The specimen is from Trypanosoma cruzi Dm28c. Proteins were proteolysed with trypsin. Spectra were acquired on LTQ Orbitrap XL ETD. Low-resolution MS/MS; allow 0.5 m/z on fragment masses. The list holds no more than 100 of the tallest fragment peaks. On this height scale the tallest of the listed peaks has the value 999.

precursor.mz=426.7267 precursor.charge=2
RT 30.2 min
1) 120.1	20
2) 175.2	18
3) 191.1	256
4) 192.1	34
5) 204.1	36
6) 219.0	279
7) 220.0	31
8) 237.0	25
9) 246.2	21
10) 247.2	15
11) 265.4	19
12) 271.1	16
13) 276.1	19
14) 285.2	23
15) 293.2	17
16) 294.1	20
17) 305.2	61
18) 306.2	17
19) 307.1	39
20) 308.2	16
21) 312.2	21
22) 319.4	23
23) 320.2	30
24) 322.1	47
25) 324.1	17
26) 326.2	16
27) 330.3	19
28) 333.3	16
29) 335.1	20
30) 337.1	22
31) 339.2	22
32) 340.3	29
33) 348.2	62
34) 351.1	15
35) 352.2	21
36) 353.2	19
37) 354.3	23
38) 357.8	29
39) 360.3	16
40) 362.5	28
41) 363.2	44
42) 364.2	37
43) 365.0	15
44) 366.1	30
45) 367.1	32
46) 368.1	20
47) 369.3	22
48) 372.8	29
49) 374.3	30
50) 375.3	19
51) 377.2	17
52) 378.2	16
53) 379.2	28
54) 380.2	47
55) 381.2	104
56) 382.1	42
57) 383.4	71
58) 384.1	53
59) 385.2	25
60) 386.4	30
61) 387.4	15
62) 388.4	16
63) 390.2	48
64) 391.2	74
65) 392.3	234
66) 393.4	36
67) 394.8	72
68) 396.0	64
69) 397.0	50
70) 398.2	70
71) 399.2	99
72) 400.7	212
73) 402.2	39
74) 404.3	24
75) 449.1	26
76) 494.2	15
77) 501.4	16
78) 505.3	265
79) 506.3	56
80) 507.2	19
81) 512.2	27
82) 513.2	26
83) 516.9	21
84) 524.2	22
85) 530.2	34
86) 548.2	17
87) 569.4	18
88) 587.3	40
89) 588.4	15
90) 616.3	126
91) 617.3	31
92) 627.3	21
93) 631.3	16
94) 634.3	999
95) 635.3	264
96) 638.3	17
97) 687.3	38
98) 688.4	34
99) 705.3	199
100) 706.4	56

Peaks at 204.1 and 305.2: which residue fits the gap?
The gap amounts to 101.1; the matching residue is threonine (T) at residue mass 101.0.

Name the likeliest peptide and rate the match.
FAETVTGK
Chance of being right: 0.99

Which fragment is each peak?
{"a2": 191.1, "y2": 204.1, "b2": 219.0, "y3": 305.2, "a3": 320.2, "b3": 348.2, "y4": 404.3, "b4": 449.1, "y5": 505.3, "y5 13C": 506.3, "y6-H2O": 616.3, "y6": 634.3, "y6 13C": 635.3, "y7": 705.3}

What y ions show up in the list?
y2, y3, y4, y5, y6 and y7.

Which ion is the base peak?
m/z 634.3, ion y6, the last 6 residues (ETVTGK), charge 1+.

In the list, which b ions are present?
b2, b3 and b4.

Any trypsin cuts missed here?
No, none.